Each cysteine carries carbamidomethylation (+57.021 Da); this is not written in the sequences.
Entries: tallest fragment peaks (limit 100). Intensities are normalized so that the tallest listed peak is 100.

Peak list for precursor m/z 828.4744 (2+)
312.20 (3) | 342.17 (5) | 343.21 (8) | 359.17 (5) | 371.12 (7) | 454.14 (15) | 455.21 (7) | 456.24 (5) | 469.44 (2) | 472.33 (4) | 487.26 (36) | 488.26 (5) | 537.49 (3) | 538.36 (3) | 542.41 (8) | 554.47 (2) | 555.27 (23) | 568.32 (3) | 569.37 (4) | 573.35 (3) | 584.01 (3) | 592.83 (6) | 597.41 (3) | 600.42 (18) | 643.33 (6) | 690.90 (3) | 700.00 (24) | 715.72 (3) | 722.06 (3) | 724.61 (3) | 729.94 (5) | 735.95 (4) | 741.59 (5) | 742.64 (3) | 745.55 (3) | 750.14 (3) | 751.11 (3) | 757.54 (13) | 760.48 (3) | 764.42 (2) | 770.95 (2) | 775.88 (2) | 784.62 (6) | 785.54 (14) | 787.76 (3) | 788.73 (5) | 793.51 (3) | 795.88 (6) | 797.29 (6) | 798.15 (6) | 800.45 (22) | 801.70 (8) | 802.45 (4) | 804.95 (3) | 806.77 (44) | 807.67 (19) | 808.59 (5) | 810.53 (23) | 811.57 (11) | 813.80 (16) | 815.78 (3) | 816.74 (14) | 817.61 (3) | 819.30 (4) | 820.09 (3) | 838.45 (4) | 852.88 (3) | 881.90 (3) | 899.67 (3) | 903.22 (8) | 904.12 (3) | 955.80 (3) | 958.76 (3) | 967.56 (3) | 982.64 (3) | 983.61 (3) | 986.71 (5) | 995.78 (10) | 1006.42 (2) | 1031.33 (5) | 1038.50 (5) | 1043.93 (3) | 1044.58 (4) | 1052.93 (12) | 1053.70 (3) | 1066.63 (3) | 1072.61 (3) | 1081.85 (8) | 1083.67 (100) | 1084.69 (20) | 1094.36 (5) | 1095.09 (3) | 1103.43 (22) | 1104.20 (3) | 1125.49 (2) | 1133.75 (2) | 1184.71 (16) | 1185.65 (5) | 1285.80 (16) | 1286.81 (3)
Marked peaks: 343.21 a(3), 371.12 b(3), 454.14 b(4)-H2O, 472.33 b(4), 487.26 y(4), 488.26 y(4) isotope, 555.27 b(5)-H2O, 573.35 b(5), 600.42 y(5), 700.00 y(13)++, 757.54 y(14)++ or b(7), 800.45 y(7), 838.45 b(8)-H2O, 899.67 y(8), 986.71 y(9), 1038.50 b(10)-H2O, 1066.63 y(10)-NH3, 1083.67 y(10), 1084.69 y(10) isotope, 1184.71 y(11), 1185.65 y(11) isotope, 1285.80 y(12), 1286.81 y(12) isotope
Interpretation: (carb)-VDITTPSVTVIPRSK
Posterior probability: 85%
PTMs: carbamylation on the N-terminus | Elemental formula: C72H126N20O24 | Calculated mass: 1654.9254 Da | Error: +5.3 ppm | Intensity explained: 44% | Cleavages seen: 9 of 14 | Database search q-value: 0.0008 | Order not shown by the fragments: V1-D2, T9-V10, P12-K15

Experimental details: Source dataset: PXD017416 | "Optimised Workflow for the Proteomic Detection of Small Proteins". The sample analysed here came from Bacillus subtilis subsp. subtilis str. 168. Protein digestion was performed with trypsin. Fragmented using CID. Fragment masses are of low resolution, good to about 0.5 m/z.